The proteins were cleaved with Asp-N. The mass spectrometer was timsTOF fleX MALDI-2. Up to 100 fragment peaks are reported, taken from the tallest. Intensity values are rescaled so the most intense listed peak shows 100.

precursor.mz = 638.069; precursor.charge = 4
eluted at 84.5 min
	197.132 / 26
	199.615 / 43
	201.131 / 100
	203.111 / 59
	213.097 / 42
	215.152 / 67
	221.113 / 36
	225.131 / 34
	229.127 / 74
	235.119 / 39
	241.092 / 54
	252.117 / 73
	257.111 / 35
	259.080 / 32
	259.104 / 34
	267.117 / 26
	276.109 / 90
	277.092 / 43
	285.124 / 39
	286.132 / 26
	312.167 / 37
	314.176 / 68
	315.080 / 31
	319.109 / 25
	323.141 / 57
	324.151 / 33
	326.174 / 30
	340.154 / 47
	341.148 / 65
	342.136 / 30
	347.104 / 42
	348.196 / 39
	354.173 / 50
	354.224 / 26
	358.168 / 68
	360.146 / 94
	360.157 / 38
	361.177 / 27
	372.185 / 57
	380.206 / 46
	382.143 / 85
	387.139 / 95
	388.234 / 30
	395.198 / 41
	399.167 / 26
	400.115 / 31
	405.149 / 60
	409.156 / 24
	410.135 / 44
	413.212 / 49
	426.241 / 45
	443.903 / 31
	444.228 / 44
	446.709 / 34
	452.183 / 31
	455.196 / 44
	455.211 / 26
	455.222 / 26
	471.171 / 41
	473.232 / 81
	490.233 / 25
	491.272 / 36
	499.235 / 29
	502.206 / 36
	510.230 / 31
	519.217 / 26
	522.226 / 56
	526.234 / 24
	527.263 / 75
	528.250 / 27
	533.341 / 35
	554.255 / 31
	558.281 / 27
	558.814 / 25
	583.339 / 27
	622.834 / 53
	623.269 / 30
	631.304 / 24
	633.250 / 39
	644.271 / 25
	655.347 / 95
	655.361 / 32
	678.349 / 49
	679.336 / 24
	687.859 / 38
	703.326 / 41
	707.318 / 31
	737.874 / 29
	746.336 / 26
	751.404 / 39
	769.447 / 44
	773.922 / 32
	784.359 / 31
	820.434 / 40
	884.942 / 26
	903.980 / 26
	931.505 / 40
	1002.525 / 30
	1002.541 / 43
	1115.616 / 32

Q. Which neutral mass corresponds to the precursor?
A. 2548.247 Da. Working: subtract the proton mass 1.00728 from the m/z, then multiply by 4.

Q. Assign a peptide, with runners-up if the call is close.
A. DLEM[+15.9949]QIESLTEELAYLKKNHE (confident)

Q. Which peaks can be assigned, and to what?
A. y5 = 655.347 | y3-NH3 = 382.143 | y4 = 527.263 | y10²⁺ = 622.834 | y11-H2O²⁺ = 678.349 | b3-H2O = 340.154 | y8 = 1002.541 | y7 = 931.505 | b5 = 633.250 | y2 = 285.124 | y6-NH3 = 751.404 | y9 = 1115.616 | y4-NH3 = 510.230 | y12²⁺ = 737.874 | y3 = 399.167 | b6 = 746.336

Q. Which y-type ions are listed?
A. y2, y3, y4, y5, y7, y8, y9, y10 and y12.

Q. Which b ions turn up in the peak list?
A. b5 and b6.